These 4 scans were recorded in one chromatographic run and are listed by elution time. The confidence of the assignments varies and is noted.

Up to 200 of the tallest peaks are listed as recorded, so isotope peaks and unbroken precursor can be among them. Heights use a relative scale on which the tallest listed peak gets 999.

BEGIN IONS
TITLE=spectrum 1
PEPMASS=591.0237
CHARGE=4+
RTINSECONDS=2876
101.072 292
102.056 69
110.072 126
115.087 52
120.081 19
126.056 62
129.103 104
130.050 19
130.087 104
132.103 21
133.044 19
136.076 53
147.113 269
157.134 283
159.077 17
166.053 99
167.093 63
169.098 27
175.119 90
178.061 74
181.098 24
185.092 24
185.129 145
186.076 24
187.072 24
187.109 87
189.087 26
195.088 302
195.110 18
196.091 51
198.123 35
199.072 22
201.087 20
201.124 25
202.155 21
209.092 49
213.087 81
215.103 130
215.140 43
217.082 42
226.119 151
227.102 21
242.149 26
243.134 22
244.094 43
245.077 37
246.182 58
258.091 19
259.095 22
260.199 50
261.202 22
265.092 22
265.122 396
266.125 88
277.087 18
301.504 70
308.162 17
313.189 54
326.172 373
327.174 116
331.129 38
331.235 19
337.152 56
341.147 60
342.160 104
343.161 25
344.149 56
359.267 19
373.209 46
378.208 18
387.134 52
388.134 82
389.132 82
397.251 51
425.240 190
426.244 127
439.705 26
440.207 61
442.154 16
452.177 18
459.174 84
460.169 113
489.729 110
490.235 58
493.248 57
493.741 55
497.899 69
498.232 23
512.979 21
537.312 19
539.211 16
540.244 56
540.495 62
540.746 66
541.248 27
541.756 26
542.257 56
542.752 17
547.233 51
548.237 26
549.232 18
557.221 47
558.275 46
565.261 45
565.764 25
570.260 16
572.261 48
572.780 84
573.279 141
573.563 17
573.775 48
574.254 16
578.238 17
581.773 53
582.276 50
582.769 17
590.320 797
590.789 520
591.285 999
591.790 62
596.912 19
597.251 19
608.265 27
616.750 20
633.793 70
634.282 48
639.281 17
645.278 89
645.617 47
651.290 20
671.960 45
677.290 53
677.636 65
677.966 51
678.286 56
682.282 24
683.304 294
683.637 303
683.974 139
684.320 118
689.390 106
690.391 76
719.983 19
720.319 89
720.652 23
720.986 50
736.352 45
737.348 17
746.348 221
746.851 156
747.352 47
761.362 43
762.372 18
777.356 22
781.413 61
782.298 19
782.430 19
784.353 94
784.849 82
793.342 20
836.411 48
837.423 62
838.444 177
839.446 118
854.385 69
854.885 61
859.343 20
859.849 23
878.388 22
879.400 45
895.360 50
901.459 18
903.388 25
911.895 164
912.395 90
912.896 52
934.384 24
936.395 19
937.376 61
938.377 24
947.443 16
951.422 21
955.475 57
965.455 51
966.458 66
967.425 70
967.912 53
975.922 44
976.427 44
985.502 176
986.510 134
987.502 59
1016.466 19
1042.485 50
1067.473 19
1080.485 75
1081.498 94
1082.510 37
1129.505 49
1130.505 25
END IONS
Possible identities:
1) ALQPQDSEPQHSSGHGDEEALK picked at isotope +1 (99%)
Modifications: none; Calculated monoisotopic mass: 2359.0676 Da; Protein: GATOR2 complex protein WDR59 (WDR59, Q5ZLG9); Species: Gallus gallus
Matched peaks:
- 101.072: immonium Q
- 102.056: immonium E
- 110.072: immonium H
- 129.103: y1-H2O
- 130.087: y1-NH3
- 147.113: y1
- 157.134: a2
- 185.129: b2
- 260.199: y2
- 261.202: y2 iso1
- 313.189: b3
- 331.129: int. QDS
- 331.235: y3
- 341.147: int. PQD
- 460.169: int. QDSE
- 497.899: y14(3+)
- 498.232: y14(3+) iso1
- 557.221: int. PQDSE
- 565.261: y11(2+)
- 565.764: y11(2+) iso1
- 608.265: y17(3+)
- 633.793: y12(2+)
- 634.282: b18(3+)
- 651.290: b12-NH3(2+)
- 677.290: b19(3+)
- 683.304: y19(3+)
- 683.637: y19(3+) iso1
- 683.974: y19(3+) iso2
- 746.348: y14(2+)
- 746.851: y14(2+) iso1
- 747.352: y14(2+) iso2
- 761.362: y7
- 762.372: y7 iso1
- 854.385: y16(2+)
- 854.885: y16(2+) iso1
- 903.388: y17-NH3(2+)
- 911.895: y17(2+)
- 912.395: y17(2+) iso1
- 912.896: y17(2+) iso2
- 966.458: b9
- 967.425: y18-NH3(2+)
- 975.922: y18(2+)
- 976.427: y18(2+) iso1
- 1042.485: y10
- 1129.505: y11
- 1130.505: y11 iso1

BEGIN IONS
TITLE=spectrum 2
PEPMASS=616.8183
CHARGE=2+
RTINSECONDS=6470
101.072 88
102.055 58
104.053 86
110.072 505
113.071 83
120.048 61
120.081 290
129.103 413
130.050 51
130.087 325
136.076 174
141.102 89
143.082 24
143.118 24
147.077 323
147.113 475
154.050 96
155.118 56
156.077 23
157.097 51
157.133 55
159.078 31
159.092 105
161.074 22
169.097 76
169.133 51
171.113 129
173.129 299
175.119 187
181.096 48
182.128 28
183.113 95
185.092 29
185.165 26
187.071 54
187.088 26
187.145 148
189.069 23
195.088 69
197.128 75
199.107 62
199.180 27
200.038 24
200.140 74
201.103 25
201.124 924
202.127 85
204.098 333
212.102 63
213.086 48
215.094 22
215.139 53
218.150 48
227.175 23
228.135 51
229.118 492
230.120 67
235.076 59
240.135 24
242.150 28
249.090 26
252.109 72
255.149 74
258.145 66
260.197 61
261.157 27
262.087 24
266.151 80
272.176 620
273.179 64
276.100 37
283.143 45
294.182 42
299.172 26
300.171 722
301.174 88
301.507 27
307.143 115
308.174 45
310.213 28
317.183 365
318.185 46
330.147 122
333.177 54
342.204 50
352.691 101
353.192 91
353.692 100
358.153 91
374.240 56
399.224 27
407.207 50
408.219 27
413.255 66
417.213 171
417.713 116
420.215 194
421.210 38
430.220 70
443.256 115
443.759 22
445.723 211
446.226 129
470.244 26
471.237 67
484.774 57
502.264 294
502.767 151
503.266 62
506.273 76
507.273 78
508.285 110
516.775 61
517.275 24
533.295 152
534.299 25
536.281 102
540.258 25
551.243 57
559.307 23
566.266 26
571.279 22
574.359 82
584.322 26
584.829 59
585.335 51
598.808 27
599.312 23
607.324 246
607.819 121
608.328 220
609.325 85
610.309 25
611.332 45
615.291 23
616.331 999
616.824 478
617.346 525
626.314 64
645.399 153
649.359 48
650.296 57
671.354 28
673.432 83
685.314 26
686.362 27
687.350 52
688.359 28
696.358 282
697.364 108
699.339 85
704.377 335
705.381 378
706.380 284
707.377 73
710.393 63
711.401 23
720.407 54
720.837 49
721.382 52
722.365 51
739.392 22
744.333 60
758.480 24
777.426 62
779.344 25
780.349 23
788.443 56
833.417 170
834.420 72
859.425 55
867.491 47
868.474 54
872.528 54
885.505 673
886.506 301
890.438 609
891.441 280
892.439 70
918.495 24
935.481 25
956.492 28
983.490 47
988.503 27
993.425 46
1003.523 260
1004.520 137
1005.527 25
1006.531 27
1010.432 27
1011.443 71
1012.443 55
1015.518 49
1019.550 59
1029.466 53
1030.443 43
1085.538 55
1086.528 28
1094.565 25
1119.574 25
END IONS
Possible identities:
1) DLLGHYLSGEK picked at isotope +1 (90%)
Modifications: none; Calculated monoisotopic mass: 1230.6245 Da
Matched peaks:
- 102.055: immonium E
- 110.072: immonium H
- 129.103: y1-H2O
- 130.087: y1-NH3
- 136.076: immonium Y
- 147.113: y1
- 201.124: a2
- 202.127: a2 iso1
- 229.118: b2
- 230.120: b2 iso1
- 258.145: y2-H2O
- 308.174: int. LGH
- 333.177: y3
- 342.204: b3
- 358.153: int. GHY
- 399.224: b4
- 417.213: y7(2+)
- 417.713: y7(2+) iso1
- 420.215: y4
- 421.210: int. YLSG
- 445.723: y8(2+)
- 446.226: y8(2+) iso1
- 471.237: int. LGHY
- 502.264: y9(2+)
- 502.767: y9(2+) iso1
- 503.266: y9(2+) iso2
- 508.285: a5
- 533.295: y5
- 534.299: y5 iso1
- 536.281: b5
- 696.358: y6
- 697.364: y6 iso1
- 833.417: y7
- 834.420: y7 iso1
- 890.438: y8
- 891.441: y8 iso1
- 892.439: y8 iso2
- 956.492: b9
- 1003.523: y9
- 1004.520: y9 iso1
- 1005.527: y9 iso2
- 1006.531: y9 iso3
- 1085.538: b10

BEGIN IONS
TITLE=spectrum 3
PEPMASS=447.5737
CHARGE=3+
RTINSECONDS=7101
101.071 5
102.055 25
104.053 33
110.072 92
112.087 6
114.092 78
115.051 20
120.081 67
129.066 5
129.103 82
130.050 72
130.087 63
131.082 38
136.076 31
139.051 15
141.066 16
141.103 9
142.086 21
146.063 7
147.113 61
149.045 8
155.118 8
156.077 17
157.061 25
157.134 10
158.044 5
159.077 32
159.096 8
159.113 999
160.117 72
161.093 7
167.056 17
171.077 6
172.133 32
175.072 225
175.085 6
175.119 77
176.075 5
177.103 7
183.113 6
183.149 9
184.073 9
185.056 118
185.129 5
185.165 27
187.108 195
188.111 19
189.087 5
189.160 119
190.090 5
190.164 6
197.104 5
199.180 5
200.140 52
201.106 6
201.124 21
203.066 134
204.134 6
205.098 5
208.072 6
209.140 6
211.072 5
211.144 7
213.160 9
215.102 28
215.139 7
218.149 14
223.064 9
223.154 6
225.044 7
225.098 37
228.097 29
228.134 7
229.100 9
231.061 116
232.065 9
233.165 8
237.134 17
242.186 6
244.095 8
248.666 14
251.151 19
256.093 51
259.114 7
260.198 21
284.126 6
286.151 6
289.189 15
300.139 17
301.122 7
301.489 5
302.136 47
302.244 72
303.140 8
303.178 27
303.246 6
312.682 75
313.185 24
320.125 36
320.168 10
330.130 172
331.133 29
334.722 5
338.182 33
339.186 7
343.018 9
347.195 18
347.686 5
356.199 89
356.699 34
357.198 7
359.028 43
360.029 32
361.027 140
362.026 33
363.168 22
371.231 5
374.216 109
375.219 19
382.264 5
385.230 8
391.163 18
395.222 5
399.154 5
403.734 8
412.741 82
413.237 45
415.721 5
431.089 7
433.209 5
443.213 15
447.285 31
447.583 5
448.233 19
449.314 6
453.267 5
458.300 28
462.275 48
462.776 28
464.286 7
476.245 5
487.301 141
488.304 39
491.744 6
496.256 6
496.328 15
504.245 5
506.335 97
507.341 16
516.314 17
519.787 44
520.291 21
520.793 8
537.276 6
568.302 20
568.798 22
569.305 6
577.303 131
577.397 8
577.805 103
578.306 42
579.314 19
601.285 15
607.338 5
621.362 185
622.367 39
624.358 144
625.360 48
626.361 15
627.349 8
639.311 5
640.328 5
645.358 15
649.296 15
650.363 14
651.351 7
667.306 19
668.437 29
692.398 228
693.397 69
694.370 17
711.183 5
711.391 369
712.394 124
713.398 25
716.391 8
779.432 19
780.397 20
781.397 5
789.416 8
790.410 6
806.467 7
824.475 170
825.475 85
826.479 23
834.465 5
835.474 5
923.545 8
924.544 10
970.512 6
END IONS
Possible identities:
1) SVDDVLSHLAQR picked at isotope +1 (99%)
Modifications: none; Calculated monoisotopic mass: 1338.6892 Da; Protein: Dynein axonemal assembly factor 5 (DNAAF5, A0A8V0ZGV1); Species: Gallus gallus
Matched peaks:
- 101.071: immonium Q
- 110.072: immonium H
- 112.087: immonium R-NH3
- 157.134: int. LA-CO
- 159.113: a2
- 160.117: a2 iso1
- 175.119: y1
- 183.113: int. LS-H2O
- 185.129: int. LA
- 185.165: int. VL-CO
- 187.108: b2
- 188.111: b2 iso1
- 197.104: int. SH-CO
- 201.124: int. LS
- 203.066: int. DD-CO
- 213.160: int. VL
- 215.102: int. VD
- 223.154: int. HL-CO
- 225.098: int. SH
- 231.061: int. DD
- 232.065: int. DD iso1
- 251.151: int. HL
- 284.126: b3-H2O
- 286.151: y2-NH3
- 302.136: b3
- 303.140: b3 iso1
- 303.178: y2
- 312.682: y5(2+)
- 313.185: int. LAQ
- 330.130: int. VDD
- 331.133: int. VDD iso1
- 338.182: int. LSH
- 339.186: int. LSH iso1
- 347.195: y6-H2O(2+)
- 347.686: y6-NH3(2+)
- 356.199: y6(2+)
- 356.699: y6(2+) iso1
- 357.198: y6(2+) iso2
- 374.216: y3
- 375.219: y3 iso1
- 399.154: b4-H2O
- 403.734: y7-H2O(2+)
- 412.741: y7(2+)
- 443.213: int. DDVL
- 453.267: y8-H2O(2+)
- 462.275: y8(2+)
- 462.776: y8(2+) iso1
- 487.301: y4
- 488.304: y4 iso1
- 519.787: y9(2+)
- 520.291: y9(2+) iso1
- 520.793: y9(2+) iso2
- 568.302: y10-H2O(2+)
- 577.303: y10(2+)
- 577.805: y10(2+) iso1
- 578.306: y10(2+) iso2
- 607.338: y5-NH3
- 624.358: y5
- 625.360: y5 iso1
- 626.361: y5 iso2
- 694.370: y6-NH3
- 711.391: y6
- 712.394: y6 iso1
- 713.398: y6 iso2
- 806.467: y7-H2O
- 824.475: y7
- 825.475: y7 iso1
- 826.479: y7 iso2
- 923.545: y8
- 924.544: y8 iso1

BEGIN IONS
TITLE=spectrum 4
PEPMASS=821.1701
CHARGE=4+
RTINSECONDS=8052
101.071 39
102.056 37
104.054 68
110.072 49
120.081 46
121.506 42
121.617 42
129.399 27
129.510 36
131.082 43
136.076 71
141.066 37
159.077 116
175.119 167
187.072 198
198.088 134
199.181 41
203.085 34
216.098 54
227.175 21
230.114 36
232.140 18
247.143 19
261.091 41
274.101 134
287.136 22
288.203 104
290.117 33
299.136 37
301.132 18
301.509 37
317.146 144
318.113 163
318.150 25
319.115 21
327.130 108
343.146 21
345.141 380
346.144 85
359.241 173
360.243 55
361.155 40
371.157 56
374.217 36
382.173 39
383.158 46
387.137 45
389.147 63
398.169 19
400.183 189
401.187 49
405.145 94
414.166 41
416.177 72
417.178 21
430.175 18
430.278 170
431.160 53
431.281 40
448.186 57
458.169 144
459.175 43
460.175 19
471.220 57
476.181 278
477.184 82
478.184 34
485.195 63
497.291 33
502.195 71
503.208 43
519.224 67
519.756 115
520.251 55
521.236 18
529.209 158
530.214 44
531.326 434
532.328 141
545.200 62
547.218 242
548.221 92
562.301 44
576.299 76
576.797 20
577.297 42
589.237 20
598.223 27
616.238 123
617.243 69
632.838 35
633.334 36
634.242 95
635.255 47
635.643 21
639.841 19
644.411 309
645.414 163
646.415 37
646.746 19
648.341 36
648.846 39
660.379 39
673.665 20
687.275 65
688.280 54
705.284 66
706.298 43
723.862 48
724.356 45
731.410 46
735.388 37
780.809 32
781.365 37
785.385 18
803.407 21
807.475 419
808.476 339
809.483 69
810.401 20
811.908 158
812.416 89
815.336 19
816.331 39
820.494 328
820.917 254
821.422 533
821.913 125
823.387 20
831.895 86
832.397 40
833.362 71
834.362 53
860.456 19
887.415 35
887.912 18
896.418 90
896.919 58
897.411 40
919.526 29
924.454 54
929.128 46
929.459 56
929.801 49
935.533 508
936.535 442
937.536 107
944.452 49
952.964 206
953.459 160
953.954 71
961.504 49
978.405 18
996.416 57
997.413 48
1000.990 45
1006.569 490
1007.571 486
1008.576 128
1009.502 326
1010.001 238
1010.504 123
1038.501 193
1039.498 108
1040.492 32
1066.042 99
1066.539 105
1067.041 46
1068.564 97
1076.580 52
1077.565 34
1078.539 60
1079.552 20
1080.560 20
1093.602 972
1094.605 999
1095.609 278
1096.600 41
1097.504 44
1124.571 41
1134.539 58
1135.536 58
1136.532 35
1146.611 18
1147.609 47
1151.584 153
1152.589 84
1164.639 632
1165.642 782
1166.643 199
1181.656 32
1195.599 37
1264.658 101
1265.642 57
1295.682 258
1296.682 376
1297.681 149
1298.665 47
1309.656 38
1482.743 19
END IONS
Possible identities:
1) FVIHPESNNLIIIETDHNAYTEATK[Carbamidomethyl]AQR (70%)
2) something else (30%)
Matched peaks:
- 101.071: immonium Q
- 102.056: immonium E
- 110.072: immonium H
- 120.081: immonium F
- 136.076: immonium Y
- 175.119: y1
- 247.143: b2
- 374.217: y3
- 497.291: b4
- 519.756: b9(2+)
- 576.299: b10(2+)
- 576.797: b10(2+) iso1
- 632.838: b11(2+)
- 633.334: b11(2+) iso1
- 635.643: y16(3+)
- 660.379: y5
- 723.862: y12(2+)
- 731.410: y6
- 781.365: y13(2+)
- 823.387: y14-NH3(2+)
- 831.895: y14(2+)
- 832.397: y14(2+) iso1
- 860.456: y7
- 887.415: y15-H2O(2+)
- 887.912: y15-H2O(2+) iso1
- 896.418: y15(2+)
- 896.919: y15(2+) iso1
- 924.454: b8
- 929.128: y24(3+)
- 929.459: y24(3+) iso1
- 929.801: y24(3+) iso2
- 944.452: y16-NH3(2+)
- 952.964: y16(2+)
- 953.459: y16(2+) iso1
- 953.954: y16(2+) iso2
- 961.504: y8
- 1000.990: y17-NH3(2+)
- 1009.502: y17(2+)
- 1010.001: y17(2+) iso1
- 1010.504: a9
- 1038.501: b9
- 1039.498: b9 iso1
- 1066.042: y18(2+)
- 1066.539: y18(2+) iso1
- 1067.041: y18(2+) iso2
- 1124.571: y9
- 1151.584: b10
- 1152.589: b10 iso1
- 1195.599: y10
- 1264.658: b11
- 1309.656: y11

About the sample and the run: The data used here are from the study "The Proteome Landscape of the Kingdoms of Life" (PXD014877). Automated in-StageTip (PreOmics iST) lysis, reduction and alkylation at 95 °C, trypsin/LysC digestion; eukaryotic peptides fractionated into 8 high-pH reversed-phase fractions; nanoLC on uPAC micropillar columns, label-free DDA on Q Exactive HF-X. The protein sample was treated with trypsin for digestion. The method of fragmentation was HCD.